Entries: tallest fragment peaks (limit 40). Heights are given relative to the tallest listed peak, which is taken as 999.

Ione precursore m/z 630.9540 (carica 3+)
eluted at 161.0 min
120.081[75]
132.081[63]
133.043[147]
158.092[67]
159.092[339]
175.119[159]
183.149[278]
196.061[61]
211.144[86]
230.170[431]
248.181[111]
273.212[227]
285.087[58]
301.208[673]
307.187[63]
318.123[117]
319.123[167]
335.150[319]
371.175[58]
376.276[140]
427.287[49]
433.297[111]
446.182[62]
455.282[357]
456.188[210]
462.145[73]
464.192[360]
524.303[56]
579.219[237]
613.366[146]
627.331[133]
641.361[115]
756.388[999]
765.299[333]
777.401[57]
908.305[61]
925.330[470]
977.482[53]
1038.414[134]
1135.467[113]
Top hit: [TMT6plex]-APGWDPLC[Carbamidomethyl]WDEC[Carbamidomethyl]R
Certainty: 0.99
Theoretical neutral mass: 1889.8392 Da
Precursor error: +0.5 ppm
Share of listed intensity explained: 85%
Cleavages seen: 11 of 12
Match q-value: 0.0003
Source protein: IgGFc-binding protein (FCGBP, Q9Y6R7)
Species: Homo sapiens
Order not shown by the fragments: P2-G3
Marked peaks: 756.388 b(5), 301.208 b(1), 925.330 y(6), 230.170 whole tag, 464.192 y(3), 455.282 b(3), 159.092 Imm-W, 765.299 y(5), 335.150 y(2), 183.149 internal-PL-28, 579.219 y(4), 273.212 a(1), 456.188 internal-PGWD, 175.119 y(1), 133.043 Imm-C(cam), 613.366 a(4), 1038.414 y(7), 318.123 y(2)-17, 641.361 b(4), 1135.467 y(8), 211.144 internal-PL, 462.145 internal-C[Carbamidomethyl]WD, 158.092 y(1)-17, 446.182 y(3)-18, 908.305 y(6)-17, 371.175 internal-PLC[Carbamidomethyl], 427.287 a(3)

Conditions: This sample is of Homo sapiens origin. Recorded for this sample: material: lung tissue; clinical group: never-smoker lung adenocarcinoma without EGFR or ALK alteration; extract: tryptic peptides, high-pH reversed-phase fraction, global proteome; fraction: 10. Protein digestion was performed with trypsin. Spectra were acquired by HCD fragmentation; the instrument was Q Exactive.